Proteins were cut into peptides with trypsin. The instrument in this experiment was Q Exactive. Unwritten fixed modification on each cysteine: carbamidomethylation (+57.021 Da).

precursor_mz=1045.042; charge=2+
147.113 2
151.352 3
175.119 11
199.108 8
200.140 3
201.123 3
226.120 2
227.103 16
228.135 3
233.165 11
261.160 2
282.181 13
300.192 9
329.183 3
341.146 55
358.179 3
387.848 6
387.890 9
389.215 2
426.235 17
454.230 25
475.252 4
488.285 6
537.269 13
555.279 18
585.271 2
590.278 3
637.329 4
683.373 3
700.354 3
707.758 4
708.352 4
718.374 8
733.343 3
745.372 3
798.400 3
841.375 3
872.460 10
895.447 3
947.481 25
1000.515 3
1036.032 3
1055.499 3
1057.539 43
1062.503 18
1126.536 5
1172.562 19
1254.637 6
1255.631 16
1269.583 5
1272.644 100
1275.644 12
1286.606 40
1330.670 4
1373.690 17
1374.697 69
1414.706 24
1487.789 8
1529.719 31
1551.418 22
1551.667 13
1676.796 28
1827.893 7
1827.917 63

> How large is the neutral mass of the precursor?
Take the m/z, subtract 1.00728, multiply what remains by 2, and you get 2088.069 Da.

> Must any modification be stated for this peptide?
Negative.

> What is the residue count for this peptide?
19 residues long.

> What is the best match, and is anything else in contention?
ISVLFDKNDGQANQAVVDR
Probability: 99%

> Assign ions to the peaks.
  175.119 y1
  389.215 y3
  488.285 y4
  872.460 y8
  1000.515 y9
  1057.539 y10
  1172.562 y11
  1286.606 y12
  1414.706 y13
  1529.719 y14
  1676.796 y15
  895.447 y16++
  201.123 b2
  300.192 b3
  1269.583 y12-NH3
  282.181 b3-H2O
  1036.032 prec-H2O++
Probable second peptide in the scan: FIPENITPIDTQKDEQAK, charge 2, m/z 1044.04; its peaks: y1 147.113, b2 261.160, y4 475.252, y5 590.278, y6 718.374, y8 947.481, y9 1062.503, y11 1272.644, y12 1373.690